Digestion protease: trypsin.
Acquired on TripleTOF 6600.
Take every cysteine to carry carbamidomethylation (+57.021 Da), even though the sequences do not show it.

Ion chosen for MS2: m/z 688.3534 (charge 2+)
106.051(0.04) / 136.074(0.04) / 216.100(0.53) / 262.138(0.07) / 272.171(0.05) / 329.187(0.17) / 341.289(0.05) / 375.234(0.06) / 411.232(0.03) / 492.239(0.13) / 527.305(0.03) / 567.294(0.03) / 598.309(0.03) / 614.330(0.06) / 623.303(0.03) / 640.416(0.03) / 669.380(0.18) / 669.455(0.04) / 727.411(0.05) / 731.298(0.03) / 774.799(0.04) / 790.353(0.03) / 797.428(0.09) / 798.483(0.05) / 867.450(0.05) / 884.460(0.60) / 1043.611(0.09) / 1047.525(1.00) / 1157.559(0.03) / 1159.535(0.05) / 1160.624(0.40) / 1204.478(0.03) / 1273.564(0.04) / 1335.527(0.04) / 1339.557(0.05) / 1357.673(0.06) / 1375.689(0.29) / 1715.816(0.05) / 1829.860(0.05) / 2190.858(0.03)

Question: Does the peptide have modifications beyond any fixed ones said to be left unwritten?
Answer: Nope.

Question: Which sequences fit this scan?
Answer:
1) TNIYSQFFLSR (firm)

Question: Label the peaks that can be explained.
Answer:
* 136.07 = imm(Y)
* 216.10 = b2+
* 329.19 = b3+
* 375.23 = y3+
* 492.24 = b4+
* 669.38 = y5+
* 797.43 = y6+
* 867.45 = y7-NH3+
* 884.46 = y7+
* 1047.53 = y8+
* 1160.62 = y9+